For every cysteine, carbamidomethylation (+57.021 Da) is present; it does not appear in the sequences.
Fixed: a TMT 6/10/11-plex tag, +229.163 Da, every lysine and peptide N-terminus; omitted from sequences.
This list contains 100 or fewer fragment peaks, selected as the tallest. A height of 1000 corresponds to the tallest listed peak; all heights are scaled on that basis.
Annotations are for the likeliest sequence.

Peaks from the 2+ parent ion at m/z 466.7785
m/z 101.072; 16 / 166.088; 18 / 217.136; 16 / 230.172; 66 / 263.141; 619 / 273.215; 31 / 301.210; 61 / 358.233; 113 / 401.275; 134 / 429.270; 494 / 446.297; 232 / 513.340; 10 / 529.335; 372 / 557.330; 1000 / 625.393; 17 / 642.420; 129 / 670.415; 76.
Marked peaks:
y1 +F	166.088
y2 +P	263.141
b1 +A	301.210
b2 +G	358.233
b3 +A	429.270
b4 +Q	557.330
b5 +I	670.415
a1	273.215
a3	401.275
a4	529.335
a5	642.420
Q immonium	101.072
whole tag	230.172
Proposed peptides:
* AGAQIPF, probability 99%
Modifications: only the fixed ones
Chemical formula: C41[13C]4H70N9[15N]O11
Calculated monoisotopic mass: 931.5330 Da
Intensity explained: 92%
Cleavages seen: 6 of 6
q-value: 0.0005
From protein: Anaerobic ribonucleoside-triphosphate reductase (Dhaf_0351, B8G1P5)
Protein positions: 352-358
Taxon: Desulfitobacterium hafniense
Cleavage: one end was not made by the enzyme
Order not shown by the fragments: none

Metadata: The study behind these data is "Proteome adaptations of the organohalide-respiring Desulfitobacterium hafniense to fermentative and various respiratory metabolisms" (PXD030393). Sample species: Desulfitobacterium hafniense DCB-2. Recorded for this sample: strain: DCB-2; material: cells; extract: OFF-Gel peptide fraction; fraction: 07. Digestion of the proteins employed trypsin. Instrument used: Orbitrap Fusion Lumos. Fragmentation used: HCD.